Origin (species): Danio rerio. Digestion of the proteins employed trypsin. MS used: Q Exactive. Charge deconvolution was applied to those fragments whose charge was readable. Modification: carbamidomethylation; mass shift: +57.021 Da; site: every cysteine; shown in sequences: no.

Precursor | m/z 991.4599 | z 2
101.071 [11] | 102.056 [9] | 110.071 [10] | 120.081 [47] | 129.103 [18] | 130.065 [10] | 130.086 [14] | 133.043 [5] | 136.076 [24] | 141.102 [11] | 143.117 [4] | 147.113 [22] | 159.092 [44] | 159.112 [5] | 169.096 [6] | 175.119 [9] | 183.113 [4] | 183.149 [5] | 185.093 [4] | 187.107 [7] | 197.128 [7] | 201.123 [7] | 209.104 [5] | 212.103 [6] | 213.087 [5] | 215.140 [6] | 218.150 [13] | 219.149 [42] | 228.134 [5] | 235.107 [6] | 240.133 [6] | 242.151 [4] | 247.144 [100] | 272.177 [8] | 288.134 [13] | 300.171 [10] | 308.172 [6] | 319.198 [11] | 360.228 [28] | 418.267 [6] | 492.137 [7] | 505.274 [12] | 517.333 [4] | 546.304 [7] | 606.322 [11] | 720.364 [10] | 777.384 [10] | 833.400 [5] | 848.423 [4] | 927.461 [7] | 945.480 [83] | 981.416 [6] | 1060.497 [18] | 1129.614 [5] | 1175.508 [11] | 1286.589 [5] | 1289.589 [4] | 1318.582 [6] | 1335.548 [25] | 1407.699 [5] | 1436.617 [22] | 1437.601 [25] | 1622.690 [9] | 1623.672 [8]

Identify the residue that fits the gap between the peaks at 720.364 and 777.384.
Observed 57.020, residue mass 57.021, matched to glycine (G).

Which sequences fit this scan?
VFIWTCDDPAGNTWTAK
ID confidence: almost certain, 99%
Also possible: nothing close

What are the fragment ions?
120.081 (imm. F), 129.103 (y1-H2O), 130.086 (y1-NH3), 133.043 (imm. C(cam)), 141.102 (int(PA-CO)), 147.113 (y1), 159.092 (imm. W), 169.096 (int(PA)), 185.093 (int(DP-CO)), 201.123 (y2-NH3), 213.087 (int(DP)), 218.150 (y2), 219.149 (a2), 247.144 (b2), 272.177 (int(IW-CO)), 288.134 (int(WT)), 300.171 (int(IW)), 319.198 (y3), 360.228 (b3), 492.137 (int(TCDD)), 505.274 (y4), 546.304 (b4), 606.322 (y5), 720.364 (y6), 777.384 (y7), 848.423 (y8), 927.461 (y9-H2O), 945.480 (y9), 1060.497 (y10), 1335.548 (y12), 1436.617 (y13), 1622.690 (y14)

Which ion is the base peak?
The peak at m/z 247.144 is assigned to b2, which represents the first 2 residues (VF), charge 1+.

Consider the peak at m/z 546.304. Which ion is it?
m/z: 546.304 | Ion: b4 | Description: the first 4 residues (VFIW), charge 1+